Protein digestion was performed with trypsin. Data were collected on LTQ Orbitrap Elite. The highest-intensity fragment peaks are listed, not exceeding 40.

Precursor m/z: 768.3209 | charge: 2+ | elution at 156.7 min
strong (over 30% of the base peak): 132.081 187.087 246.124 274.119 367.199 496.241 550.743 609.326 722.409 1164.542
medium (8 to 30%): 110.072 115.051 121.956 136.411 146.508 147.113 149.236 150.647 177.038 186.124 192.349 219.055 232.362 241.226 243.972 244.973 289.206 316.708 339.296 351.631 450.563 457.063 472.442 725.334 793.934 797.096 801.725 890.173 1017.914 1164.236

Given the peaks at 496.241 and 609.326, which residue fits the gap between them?
That is a gap of 113.085, so it matches leucine or isoleucine (L/I) (residue mass 113.084).

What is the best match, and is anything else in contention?
SWDS(ph)EEILEGYK
Est. probability: 99%

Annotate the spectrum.
y1 +K (147.11) | y3 +GY (367.20) | y4 +E (496.24) | y5 +L (609.33) | y6 +I (722.41) | b2 +SW (274.12) | y10-H3PO4 (1164.54) | a2 (246.12)

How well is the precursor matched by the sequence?
m/z (calc) = 768.3187; error = +2.8 ppm.